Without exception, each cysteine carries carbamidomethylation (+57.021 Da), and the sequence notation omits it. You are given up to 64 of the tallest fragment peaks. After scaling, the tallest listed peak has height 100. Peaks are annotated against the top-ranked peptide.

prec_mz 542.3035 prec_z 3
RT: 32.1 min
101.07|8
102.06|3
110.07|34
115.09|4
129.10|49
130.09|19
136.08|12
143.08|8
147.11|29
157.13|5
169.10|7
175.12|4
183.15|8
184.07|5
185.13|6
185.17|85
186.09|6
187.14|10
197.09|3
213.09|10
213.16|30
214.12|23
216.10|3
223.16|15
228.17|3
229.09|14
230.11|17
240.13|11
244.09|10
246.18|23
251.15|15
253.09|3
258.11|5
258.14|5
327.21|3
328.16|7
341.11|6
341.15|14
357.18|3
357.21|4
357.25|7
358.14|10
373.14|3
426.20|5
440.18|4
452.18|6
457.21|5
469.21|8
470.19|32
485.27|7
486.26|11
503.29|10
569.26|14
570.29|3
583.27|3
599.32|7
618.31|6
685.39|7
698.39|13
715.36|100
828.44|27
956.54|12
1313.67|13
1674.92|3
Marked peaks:
147.11	y1
246.18	y2
503.29	y4
618.31	y5
715.36	y6
828.44	y7
956.54	y8
1313.67	y11
213.16	b2
129.10	y1-H2O
130.09	y1-NH3
228.17	y2-H2O
357.21	y3-H2O
485.27	y4-H2O
486.26	y4-NH3
185.17	a2
213.09	int. PD
214.12	int. VN
216.10	int. NE-CO
229.09	int. NN
230.11	int. QE-CO
240.13	int. EK-H2O
244.09	int. NE
258.11	int. QE
258.14	int. EK
327.21	int. LVN
328.16	int. VNN
341.15	int. PDQ
357.18	int. QEV
358.14	int. NNE
373.14	int. DQE
457.21	int. VNNE
470.19	int. PDQE
569.26	int. PDQEV
101.07	imm. Q
102.06	imm. E
Top hit: VLVNNEKIPDQEVK - 99%
PTMs: none
Mass error: +3.4 ppm
Protein: Ribonuclease Y (rny, A0AA87NRX5)
Order taken from the database: V1-L2, N4-E6, Q11-E12

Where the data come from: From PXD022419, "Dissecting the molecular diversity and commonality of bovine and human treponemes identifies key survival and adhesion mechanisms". Comparative genomics of bovine digital dermatitis treponemes, human treponemes and a bovine gastrointestinal treponeme, supported by shotgun proteomics of the sequenced strains grown in routine culture. Proteomes were used to confirm expression of genes unique to bovine strains, such as the phosphate utilisation cluster and the mannuronic acid sugar pathway. Recorded for this sample: material: cell pellet. Digestion protease: trypsin. Mass spectrometer used: Q Exactive.